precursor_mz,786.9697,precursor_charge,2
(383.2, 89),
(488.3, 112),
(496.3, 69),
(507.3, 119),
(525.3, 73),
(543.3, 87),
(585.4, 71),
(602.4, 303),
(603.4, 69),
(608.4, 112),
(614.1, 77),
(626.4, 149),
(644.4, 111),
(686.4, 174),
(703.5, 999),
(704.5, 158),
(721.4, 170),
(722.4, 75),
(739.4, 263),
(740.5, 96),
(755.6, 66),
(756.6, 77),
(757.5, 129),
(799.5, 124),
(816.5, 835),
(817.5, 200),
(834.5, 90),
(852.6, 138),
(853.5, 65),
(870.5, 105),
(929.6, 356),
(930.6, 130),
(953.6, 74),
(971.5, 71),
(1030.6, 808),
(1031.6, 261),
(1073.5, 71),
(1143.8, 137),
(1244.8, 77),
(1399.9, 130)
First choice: AIGSTITLITNSLIR, probability 99%
Chemical formula: C69H125N19O22
Theoretical neutral mass: 1571.9247 Da
Share of listed intensity explained: 85%
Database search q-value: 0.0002
Taxon: Trypanosoma cruzi
Precursor neutral mass: 1571.925 Da
Annotation:
488.3,y4
602.4,y5
703.5,y6
816.5,y7
929.6,y8
1030.6,y9
1143.8,y10
1244.8,y11
543.3,b6
644.4,b7
757.5,b8
870.5,b9
971.5,b10
585.4,y5-NH3
686.4,y6-NH3
799.5,y7-NH3
614.1,y11-H2O^2+
525.3,b6-H2O
626.4,b7-H2O
739.4,b8-H2O
852.6,b9-H2O
953.6,b10-H2O
603.4,y5 13C
704.5,y6 13C
740.5,b8-H2O 13C
817.5,y7 13C
930.6,y8 13C
1031.6,y9 13C

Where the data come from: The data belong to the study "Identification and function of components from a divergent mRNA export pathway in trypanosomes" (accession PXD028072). In terms of species, the sample is from Trypanosoma cruzi Dm28c. Recorded for this sample: strain: Dm28c; genotype: wild type. Digest: trypsin. MS instrument: LTQ Orbitrap XL ETD. Expect fragment mass errors of up to 0.5 m/z.